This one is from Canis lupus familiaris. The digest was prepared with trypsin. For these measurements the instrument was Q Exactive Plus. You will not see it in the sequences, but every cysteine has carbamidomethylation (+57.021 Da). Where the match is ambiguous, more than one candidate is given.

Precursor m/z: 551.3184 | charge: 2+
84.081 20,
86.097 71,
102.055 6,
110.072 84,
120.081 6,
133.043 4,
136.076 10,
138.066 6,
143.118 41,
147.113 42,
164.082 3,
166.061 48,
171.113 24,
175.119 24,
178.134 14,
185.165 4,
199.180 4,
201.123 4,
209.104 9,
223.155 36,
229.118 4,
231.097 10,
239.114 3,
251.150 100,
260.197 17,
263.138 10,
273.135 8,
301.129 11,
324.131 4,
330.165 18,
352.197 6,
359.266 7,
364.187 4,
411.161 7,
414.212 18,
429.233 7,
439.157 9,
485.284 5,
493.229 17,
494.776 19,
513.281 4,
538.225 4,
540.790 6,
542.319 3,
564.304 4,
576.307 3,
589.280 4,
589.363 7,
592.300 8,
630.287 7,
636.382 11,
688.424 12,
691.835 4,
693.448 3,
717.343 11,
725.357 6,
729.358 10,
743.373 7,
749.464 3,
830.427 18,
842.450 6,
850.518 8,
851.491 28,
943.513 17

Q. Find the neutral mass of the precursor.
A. 1100.622 Da, calculated as (m/z − 1.00728) × 2.

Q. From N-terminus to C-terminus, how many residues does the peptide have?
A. Residues: 9.

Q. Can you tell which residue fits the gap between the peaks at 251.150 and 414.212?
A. Observed 163.062, residue mass 163.063, matched to tyrosine (Y).

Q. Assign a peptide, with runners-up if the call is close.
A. LHYVTEVIK
Estimated confidence: high, 99%

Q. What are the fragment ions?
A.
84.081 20 imm. K-NH3,
86.097 71 imm. L/I,
102.055 6 imm. E,
110.072 84 imm. H,
120.081 6 unassigned,
133.043 4 unassigned,
136.076 10 imm. Y,
138.066 6 unassigned,
143.118 41 unassigned,
147.113 42 y1,
164.082 3 unassigned,
166.061 48 unassigned,
171.113 24 unassigned,
175.119 24 unassigned,
178.134 14 unassigned,
185.165 4 unassigned,
199.180 4 unassigned,
201.123 4 int. VT,
209.104 9 unassigned,
223.155 36 a2,
229.118 4 int. EV,
231.097 10 int. TE,
239.114 3 unassigned,
251.150 100 b2,
260.197 17 y2,
263.138 10 int. YV,
273.135 8 int. HY-CO,
301.129 11 int. HY,
324.131 4 unassigned,
330.165 18 int. VTE,
352.197 6 unassigned,
359.266 7 y3,
364.187 4 int. YVT,
411.161 7 unassigned,
414.212 18 b3,
429.233 7 int. VTEV,
439.157 9 unassigned,
485.284 5 a4,
493.229 17 int. YVTE,
494.776 19 y8++,
513.281 4 b4,
538.225 4 unassigned,
540.790 6 unassigned,
542.319 3 precursor-H2O++,
564.304 4 unassigned,
576.307 3 unassigned,
589.280 4 unassigned,
589.363 7 unassigned,
592.300 8 unassigned,
630.287 7 unassigned,
636.382 11 unassigned,
688.424 12 y6,
691.835 4 unassigned,
693.448 3 unassigned,
717.343 11 unassigned,
725.357 6 b6-H2O,
729.358 10 unassigned,
743.373 7 b6,
749.464 3 unassigned,
830.427 18 unassigned,
842.450 6 unassigned,
850.518 8 unassigned,
851.491 28 y7,
943.513 17 unassigned